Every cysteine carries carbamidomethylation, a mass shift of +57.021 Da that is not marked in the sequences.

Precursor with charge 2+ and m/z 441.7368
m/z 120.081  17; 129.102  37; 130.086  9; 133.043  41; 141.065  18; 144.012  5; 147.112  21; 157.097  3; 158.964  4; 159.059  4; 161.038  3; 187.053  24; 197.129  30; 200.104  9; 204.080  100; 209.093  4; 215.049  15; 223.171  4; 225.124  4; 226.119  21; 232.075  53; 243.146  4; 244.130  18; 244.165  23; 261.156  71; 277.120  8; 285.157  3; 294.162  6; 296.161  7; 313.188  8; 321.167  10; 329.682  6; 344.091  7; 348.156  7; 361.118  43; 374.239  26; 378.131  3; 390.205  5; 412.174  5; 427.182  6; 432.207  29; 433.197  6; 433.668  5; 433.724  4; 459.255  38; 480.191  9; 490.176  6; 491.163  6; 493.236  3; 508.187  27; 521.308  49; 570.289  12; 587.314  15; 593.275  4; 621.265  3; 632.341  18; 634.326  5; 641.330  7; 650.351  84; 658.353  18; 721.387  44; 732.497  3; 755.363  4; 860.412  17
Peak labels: 147.112 -> y1 +K, 244.165 -> y2 +P, 459.255 -> y4 +SQ, 587.314 -> y5 +Q, 294.162 -> y5^2+, 658.353 -> y6 +A, 329.682 -> y6^2+, 225.124 -> b2 +(pyro)-QI, 296.161 -> b3 +A, 129.102 -> y1-H2O, 130.086 -> y1-NH3, 570.289 -> y5-NH3, 285.157 -> y5-H2O^2+, 641.330 -> y6-NH3, 321.167 -> y6-NH3^2+, 493.236 -> b5-H2O, 197.129 -> a2
Putative IDs:
1. (pyro)-QIAQSQPK	secure
PTMs: cyclisation to pyroglutamate on the N-terminus; Elemental formula: C38H63N11O13; Explained intensity: 22%; Bond coverage: 5 of 7; From protein: Pre-mRNA-processing protein 45 (prp45, Q09882); Location: 164-171; Species: Schizosaccharomyces pombe; Stretches of unproven order: Q1-I2, S5-Q6

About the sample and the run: Taxon: Schizosaccharomyces pombe. Digest: trypsin. MS instrument: LTQ Orbitrap Elite | fragmentation: HCD.